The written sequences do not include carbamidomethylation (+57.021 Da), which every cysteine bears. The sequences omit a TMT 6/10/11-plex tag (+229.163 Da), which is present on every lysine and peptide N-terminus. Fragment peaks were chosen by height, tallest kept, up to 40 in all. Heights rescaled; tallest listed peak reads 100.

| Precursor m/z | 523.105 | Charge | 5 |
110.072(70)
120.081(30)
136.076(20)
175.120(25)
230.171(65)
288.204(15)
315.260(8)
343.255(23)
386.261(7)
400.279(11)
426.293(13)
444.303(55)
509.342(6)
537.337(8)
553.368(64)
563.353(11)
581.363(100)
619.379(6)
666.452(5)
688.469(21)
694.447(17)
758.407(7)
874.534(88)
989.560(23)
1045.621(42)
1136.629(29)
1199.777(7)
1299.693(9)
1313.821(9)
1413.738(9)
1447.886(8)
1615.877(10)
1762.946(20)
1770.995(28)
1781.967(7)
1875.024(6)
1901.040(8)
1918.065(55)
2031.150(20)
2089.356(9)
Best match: LTHLFKNYFDGEGKVR (99%)
Elemental formula: C113[13C]12H194N27[15N]3O30
Share of listed intensity explained: 82%
Cleavages seen: 12 of 15
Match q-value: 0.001
From protein: Kinesin-like protein KIF23 (KIF23, Q02241)
Location: 393-408
Taxon: Homo sapiens
Order not shown by the fragments: G11-E12, G13-V15
Assigned peaks: 581.363 is b3; 874.534 is y6; 110.072 is imm. H; 230.171 is intact tag; 553.368 is a3; 444.303 is b2; 1918.065 is y12; 120.081 is imm. F; 1136.629 is y8; 1770.995 is y11; 175.120 is y1; 343.255 is b1; 989.560 is y7; 688.469 is y4; 136.076 is imm. Y; 2031.150 is y13; 694.447 is b4; 426.293 is b2-H2O; 563.353 is b3-H2O; 1413.738 is y10; 1299.693 is y9; 315.260 is a1; 1901.040 is y12-NH3; 619.379 is internal FKN; 666.452 is a4

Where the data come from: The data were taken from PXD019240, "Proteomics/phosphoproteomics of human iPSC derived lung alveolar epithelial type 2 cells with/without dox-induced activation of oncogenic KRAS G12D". The biological material was derived from Homo sapiens. Tryptic digestion, TMT 10-plex labelling of eight samples, pooling, basic reversed-phase HPLC into 12 fractions; each fraction analysed directly for proteome and after phosphopeptide enrichment; HCD on Q Exactive HF-X; MaxQuant/Andromeda peak lists. Experimental condition: strain: iPSC line with NKX2-1 GFP and SFTPC tdTomato reporters; material: iPSC-derived alveolar epithelial type 2 cells; genotype: doxycycline-inducible KRAS G12D in AAVS1; extract: whole proteome; tmt mix: doxycycline vs vehicle. The proteins were cleaved with trypsin. What were the spectra measured on? Q Exactive HF-X. Fragments with a clear isotope pattern were recalculated as singly charged ions.